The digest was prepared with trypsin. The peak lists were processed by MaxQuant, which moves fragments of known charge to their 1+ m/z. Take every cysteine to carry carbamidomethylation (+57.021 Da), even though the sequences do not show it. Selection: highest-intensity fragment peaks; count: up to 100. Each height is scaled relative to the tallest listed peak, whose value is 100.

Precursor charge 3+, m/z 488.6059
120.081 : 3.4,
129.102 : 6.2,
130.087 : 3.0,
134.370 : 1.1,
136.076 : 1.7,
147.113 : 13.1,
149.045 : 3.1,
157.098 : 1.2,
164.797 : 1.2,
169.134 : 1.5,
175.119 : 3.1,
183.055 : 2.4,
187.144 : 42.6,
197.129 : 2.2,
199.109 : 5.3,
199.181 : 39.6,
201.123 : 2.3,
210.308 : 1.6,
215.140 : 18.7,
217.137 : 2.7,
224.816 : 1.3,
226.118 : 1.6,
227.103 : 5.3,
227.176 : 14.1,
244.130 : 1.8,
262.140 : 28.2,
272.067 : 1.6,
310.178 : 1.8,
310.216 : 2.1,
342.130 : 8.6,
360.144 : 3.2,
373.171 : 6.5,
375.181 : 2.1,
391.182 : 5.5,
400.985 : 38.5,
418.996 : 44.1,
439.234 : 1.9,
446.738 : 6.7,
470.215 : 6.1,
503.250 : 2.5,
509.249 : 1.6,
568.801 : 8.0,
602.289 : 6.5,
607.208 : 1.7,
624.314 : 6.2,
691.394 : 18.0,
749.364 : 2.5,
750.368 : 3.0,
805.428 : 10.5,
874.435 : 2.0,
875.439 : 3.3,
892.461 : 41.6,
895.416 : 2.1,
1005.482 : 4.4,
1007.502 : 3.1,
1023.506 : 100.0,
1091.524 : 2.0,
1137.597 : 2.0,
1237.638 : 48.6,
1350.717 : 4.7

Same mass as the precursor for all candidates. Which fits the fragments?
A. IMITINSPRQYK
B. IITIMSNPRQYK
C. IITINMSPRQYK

Candidate B. Match counts for b and y ions: 6 for A, 11 for B and 8 for C.

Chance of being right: 99%
Annotation:
1023.506  y_8+
1237.638  y_10+
187.144  int. IT-CO
892.461  y_7+
199.181  a_2+
215.140  int. IT
691.394  y_5+
227.176  b_2+
147.113  y_1+
805.428  y_6+
568.801  y_9++
446.738  y_7++
129.102  y_1-H2O+
1350.717  y_11+
1005.482  y_8-H2O+
875.439  y_7-NH3+
130.087  y_1-NH3+
503.250  y_8-H2O++
197.129  int. IT-H2O
310.216  b_3-H2O+
1137.597  b_10-NH3+
310.178  y_2+
136.076  Imm-Y